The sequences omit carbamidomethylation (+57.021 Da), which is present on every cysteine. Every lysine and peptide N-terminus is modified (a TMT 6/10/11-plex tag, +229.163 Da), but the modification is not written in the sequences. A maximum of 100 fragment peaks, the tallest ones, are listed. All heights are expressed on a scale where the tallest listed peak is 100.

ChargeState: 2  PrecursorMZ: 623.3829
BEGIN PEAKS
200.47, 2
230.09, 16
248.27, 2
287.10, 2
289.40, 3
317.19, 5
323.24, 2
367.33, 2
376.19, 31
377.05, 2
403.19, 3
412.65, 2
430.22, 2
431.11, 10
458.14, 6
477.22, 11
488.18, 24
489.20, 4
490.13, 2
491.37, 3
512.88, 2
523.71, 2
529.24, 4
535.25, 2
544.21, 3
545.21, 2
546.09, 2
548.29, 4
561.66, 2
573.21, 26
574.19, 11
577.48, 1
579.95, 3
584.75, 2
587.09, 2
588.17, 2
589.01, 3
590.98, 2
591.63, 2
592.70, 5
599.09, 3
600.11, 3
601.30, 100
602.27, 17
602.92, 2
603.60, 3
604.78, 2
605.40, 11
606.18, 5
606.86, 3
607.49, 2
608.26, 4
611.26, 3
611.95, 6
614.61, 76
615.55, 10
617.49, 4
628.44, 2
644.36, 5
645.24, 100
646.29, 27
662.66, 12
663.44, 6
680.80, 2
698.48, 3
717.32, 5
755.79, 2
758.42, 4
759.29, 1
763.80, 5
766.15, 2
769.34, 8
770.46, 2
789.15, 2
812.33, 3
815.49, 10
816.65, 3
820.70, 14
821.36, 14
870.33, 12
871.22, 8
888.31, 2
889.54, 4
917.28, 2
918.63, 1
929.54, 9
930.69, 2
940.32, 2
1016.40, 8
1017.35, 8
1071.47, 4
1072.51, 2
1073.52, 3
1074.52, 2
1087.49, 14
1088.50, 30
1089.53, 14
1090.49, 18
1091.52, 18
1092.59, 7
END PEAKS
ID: SNGLPATK, probability 99%
Mods: only the fixed ones | Formula: C49[13C]8H98N12[15N]2O16 | Theoretical neutral mass: 1244.7494 Da | Intensity explained: 54% | Backbone bonds with an ion: 7 of 7 | Protein: Protein piccolo (Pclo, Q9QYX7) | Location: 2403-2410 | Organism: Mus musculus | Stretches of unproven order: none
Marked peaks: 376.19 [y1], 477.22 [y2], 548.29 [y3], 645.24 [y4], 758.42 [y5], 815.49 [y6], 929.54 [y7], 317.19 [b1], 431.11 [b2], 488.18 [b3], 601.30 [b4], 769.34 [b6], 870.33 [b7], 403.19 [a2], 614.61 [parent-H2O 2+], 377.05 [y1 13C], 489.20 [b3 13C], 602.27 [b4 13C], 646.29 [y4 13C], 759.29 [y5 13C], 770.46 [b6 13C], 816.65 [y6 13C], 871.22 [b7 13C], 930.69 [y7 13C]

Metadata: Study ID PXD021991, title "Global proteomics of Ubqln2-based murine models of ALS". Species listed for the study: Homo sapiens and Mus musculus. Experimental condition: material: hippocampus; tmt channels: Ubqln2 knockout and wild type littermates mixed; method: TMT10-plex SPS-MS3, Orbitrap Fusion; fraction: 8. Protein cleavage by trypsin. Dissociation method: CID. The fragment scans are low resolution (about ±0.5 m/z).